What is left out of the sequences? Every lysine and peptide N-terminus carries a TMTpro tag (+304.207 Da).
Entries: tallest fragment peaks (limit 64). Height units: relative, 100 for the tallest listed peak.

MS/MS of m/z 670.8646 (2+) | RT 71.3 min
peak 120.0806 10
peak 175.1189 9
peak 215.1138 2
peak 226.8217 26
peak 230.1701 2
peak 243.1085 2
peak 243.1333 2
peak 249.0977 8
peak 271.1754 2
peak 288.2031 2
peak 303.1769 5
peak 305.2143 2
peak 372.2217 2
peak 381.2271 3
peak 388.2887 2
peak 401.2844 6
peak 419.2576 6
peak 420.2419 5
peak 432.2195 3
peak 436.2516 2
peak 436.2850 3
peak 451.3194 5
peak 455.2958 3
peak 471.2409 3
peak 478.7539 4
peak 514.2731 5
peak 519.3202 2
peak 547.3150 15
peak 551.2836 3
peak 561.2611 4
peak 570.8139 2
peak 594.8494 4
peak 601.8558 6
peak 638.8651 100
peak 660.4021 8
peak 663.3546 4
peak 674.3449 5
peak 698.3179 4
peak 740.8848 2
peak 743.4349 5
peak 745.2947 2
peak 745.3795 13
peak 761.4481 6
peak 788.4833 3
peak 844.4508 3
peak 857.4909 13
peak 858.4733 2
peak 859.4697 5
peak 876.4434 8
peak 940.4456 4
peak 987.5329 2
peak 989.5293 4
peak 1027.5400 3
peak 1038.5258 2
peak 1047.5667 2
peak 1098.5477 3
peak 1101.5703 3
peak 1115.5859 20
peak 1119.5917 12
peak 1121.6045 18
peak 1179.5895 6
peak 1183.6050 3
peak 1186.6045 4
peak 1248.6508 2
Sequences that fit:
- DMM[Oxidation]IEILR - highly likely
Modifications: oxidation on M3 | Molecular formula: C51[13C]7H102N12[15N]2O17S2 | Monoisotopic mass: 1339.7164 Da | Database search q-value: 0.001
Assignments:
m/z 175.12: y1
m/z 288.20: y2
m/z 401.28: y3
m/z 420.24: b1
m/z 551.28: b2
m/z 698.32: b3
m/z 940.45: b5
m/z 271.18: y2-NH3
m/z 857.49: y7-CH4SO
m/z 876.44: b5-CH4SO
m/z 989.53: b6-CH4SO
m/z 638.87: parent-CH4SO 2+
m/z 305.21: whole tag
Looks chimeric with: NQLTFNQIALEEAGR [z=3] - y3 303.18, y4 432.22, b2 547.32, y5 561.26, b3 660.40, y6 674.34, y7 745.38, b4 761.45, y8 858.47

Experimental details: The protein sample was treated with trypsin for digestion. The measurements were made on Orbitrap Fusion Lumos.